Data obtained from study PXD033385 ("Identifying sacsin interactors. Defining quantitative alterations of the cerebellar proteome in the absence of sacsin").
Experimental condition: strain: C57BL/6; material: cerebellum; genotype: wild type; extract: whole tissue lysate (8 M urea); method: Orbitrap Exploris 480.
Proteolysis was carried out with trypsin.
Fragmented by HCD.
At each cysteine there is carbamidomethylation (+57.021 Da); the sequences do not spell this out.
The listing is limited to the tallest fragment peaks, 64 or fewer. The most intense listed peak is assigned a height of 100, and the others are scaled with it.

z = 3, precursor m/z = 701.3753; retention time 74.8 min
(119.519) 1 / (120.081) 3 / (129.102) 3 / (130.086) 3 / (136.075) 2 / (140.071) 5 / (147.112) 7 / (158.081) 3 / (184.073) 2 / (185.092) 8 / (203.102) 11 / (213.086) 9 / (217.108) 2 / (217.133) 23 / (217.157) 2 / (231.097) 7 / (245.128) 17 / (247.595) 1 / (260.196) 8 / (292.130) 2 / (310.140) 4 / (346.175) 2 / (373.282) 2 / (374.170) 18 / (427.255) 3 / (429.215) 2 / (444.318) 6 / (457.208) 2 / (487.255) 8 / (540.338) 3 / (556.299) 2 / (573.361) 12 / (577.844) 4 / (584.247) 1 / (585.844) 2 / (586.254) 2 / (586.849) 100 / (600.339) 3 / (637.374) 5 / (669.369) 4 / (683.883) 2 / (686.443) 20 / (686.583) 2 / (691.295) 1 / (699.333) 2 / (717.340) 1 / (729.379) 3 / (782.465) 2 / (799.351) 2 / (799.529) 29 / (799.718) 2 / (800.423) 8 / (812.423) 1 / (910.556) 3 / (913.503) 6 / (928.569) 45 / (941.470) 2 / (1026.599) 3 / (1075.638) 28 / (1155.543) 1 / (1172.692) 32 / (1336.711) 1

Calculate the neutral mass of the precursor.
The value is 2101.104 Da, the product of (m/z − 1.00728) and 3.

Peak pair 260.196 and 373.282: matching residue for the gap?
The two peaks differ by 113.086; this matches leucine or isoleucine (L/I), residue mass 113.084.

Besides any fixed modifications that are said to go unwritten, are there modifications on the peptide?
None.

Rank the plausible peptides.
SQLNEKETPFELIEALLK (good, 90%)

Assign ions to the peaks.
120.08 = F immonium, 129.10 = y1-H2O, 130.09 = y1-NH3, 147.11 = y1, 203.10 = internal ET-CO, 213.09 = internal ET-H2O, 217.13 = internal PF-CO, 231.10 = internal ET, 245.13 = internal PF, 260.20 = y2, 346.18 = internal TPF, 373.28 = y3, 374.17 = internal PFE, 427.26 = internal LIEA, 444.32 = y4, 487.26 = internal PFEL, 573.36 = y5, 577.84 = y10-H2O++, 586.85 = y10++, 600.34 = internal PFELI, 637.37 = y11++, 686.44 = y6, 729.38 = internal PFELIE, 799.53 = y7, 910.56 = y8-H2O, 928.57 = y8, 1075.64 = y9, 1172.69 = y10

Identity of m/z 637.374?
The ion y11++ gives the peak at m/z 637.374; it corresponds to the last 11 residues (TPFELIEALLK), charge 2+.

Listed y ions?
y1, y2, y3, y4, y5, y6, y7, y8, y9, y10 and y11.

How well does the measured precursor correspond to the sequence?
Calculated m/z 701.3842 implies an error of -12.6 ppm.